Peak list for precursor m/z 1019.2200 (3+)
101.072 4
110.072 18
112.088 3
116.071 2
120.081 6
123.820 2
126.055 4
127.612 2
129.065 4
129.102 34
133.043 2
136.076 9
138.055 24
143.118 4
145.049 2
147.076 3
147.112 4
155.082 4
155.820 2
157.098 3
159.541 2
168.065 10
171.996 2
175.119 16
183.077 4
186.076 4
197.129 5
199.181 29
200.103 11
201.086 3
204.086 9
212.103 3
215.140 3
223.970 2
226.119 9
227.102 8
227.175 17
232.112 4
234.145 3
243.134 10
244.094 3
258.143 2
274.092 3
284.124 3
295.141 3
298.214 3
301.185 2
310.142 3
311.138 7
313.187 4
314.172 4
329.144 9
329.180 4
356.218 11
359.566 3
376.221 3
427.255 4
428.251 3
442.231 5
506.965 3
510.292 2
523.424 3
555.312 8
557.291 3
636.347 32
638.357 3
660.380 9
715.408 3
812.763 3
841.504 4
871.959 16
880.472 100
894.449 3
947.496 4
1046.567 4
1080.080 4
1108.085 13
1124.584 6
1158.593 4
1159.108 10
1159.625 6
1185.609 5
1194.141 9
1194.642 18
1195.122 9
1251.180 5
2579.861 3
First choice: LLEAQIATGGIIDPVHSHRVPVDVAYQR as its M+1 isotope
Certainty: good
Mods: none
Calculated monoisotopic mass: 3053.6411 Da
Bonds covered: 11 of 27
Taxon: Homo sapiens
Order not fixed by the main ion series: A7-T8, G9-D13, P14-R19, P21-D23, V24-Q27
What each peak is: 880.47 y15++, 636.35 y5, 199.18 a2, 110.07 immonium H, 1194.64 y22++ isotope, 227.18 b2, 871.96 y15-NH3++, 175.12 y1, 1108.09 y20++, 356.22 b3, 200.10 int(AQ), 243.13 int(LE), 136.08 immonium Y, 1194.14 y22++, 329.14 int(EAQ), 555.31 b5, 311.14 int(EAQ-H2O), 442.23 int(LEAQ), 1251.18 b24-NH3++, 197.13 int(PV), 1185.61 y22-NH3++, 427.26 b4, 313.19 int(AQI), 183.08 int(EA-H2O), 947.50 y8, 1046.57 y9, 314.17 int(LEA), 329.18 int(TGGI), 101.07 immonium Q, 201.09 int(EA), 112.09 immonium R-NH3, 215.14 int(LE-CO)

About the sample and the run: The sample material stems from Homo sapiens. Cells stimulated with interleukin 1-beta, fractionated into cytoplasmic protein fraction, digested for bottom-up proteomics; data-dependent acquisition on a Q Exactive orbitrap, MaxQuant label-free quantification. Sample conditions: material: primary fibroblasts; treatment: interleukin 1-beta; extract: cytoplasmic fraction; method: Q Exactive, data-dependent, label-free. Proteolysis was carried out with trypsin. Fragmentation technique: HCD.